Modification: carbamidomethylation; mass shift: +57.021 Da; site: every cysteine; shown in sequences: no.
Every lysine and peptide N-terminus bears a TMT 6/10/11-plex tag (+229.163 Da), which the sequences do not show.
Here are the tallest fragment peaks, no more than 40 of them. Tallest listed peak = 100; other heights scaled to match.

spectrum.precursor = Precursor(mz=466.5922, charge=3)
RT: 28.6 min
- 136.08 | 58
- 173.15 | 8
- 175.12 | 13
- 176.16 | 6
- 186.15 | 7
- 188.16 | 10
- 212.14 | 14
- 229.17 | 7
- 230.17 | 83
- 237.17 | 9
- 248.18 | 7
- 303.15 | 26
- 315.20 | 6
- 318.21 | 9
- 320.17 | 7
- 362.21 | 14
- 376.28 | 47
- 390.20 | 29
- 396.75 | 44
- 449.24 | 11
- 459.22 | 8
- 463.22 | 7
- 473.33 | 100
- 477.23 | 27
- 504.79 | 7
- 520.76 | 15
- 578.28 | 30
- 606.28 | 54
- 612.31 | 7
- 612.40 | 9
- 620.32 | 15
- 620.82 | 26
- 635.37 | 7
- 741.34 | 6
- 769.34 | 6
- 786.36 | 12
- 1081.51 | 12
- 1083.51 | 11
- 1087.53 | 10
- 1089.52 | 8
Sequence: CSEYRPK
Probability: 99%
Mods: only the fixed ones
Formula: C55[13C]8H102N14[15N]2O17S
Theoretical neutral mass: 1396.7539 Da
Error: +0.6 ppm
Backbone bonds with an ion: 6 of 6
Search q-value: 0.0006
Annotated peaks:
- y2, 473.33
- tag ion, 230.17
- immonium Y, 136.08
- b3, 606.28
- y1, 376.28
- y4++, 396.75
- a3, 578.28
- b1, 390.20
- b2, 477.23
- a1, 362.21
- a2, 449.24
- y3-NH3, 612.40
- y2++, 237.17
- b2-H2O, 459.22
- int YR, 320.17
- b5++, 463.22
- y6++, 504.79
- b4, 769.34
- a4, 741.34

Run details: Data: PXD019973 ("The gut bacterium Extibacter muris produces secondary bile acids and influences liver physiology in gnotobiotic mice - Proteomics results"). The sample was obtained from Mus musculus. Recorded for this sample: material: liver. The protease here was trypsin. The peptides were measured on Q Exactive HF.